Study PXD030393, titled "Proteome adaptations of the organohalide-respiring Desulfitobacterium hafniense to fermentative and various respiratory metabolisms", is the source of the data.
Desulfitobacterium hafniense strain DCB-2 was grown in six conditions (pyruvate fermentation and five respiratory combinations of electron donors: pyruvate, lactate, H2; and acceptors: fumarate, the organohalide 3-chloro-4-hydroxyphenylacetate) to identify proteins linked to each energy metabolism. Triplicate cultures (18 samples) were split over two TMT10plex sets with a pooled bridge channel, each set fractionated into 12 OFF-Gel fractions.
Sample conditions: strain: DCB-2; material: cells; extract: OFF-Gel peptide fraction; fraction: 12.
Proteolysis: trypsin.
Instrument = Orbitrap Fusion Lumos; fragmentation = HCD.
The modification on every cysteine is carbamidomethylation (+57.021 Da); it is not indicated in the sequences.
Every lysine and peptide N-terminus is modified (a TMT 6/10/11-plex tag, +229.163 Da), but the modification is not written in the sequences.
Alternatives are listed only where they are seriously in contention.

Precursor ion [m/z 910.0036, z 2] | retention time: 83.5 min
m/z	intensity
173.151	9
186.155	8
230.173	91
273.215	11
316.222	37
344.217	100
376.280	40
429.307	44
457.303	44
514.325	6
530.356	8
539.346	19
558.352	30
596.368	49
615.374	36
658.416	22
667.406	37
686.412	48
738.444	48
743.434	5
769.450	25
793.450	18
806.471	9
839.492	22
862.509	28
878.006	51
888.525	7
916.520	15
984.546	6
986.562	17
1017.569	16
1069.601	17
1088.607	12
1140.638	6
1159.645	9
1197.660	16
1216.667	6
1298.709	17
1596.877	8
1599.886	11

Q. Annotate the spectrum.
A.
- 230.17: whole tag
- 316.22: a1
- 344.22: b1
- 376.28: y1
- 429.31: a2
- 457.30: b2
- 530.36: a3
- 539.35: y2
- 558.35: b3
- 596.37: y3
- 615.37: b4
- 658.42: a5
- 667.41: y4
- 686.41: b5
- 738.44: y5
- 769.45: b6-CH4SO
- 839.49: y6
- 878.01: precursor-CH4SO 2+
- 916.52: b7-CH4SO
- 986.56: y7
- 1017.57: b8-CH4SO
- 1069.60: y8-CH4SO
- 1088.61: b9-CH4SO
- 1140.64: y9-CH4SO
- 1159.65: b10-CH4SO
- 1197.66: y10-CH4SO
- 1216.67: b11-CH4SO
- 1298.71: y11-CH4SO

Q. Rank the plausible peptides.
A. NITGAM[Oxidation]FTAAGYK (prob. 99%)

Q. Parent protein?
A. Corrinoid protein DSY3155 (DSY3155, Q24SP8), residues 111 to 123.

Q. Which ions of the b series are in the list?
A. b1, b2, b3, b4 and b5.

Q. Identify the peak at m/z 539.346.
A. The annotation at m/z 539.346 is y2, which stands for the last 2 residues (YK), charge 1+.

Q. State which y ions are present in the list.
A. y1, y2, y3, y4, y5, y6 and y7.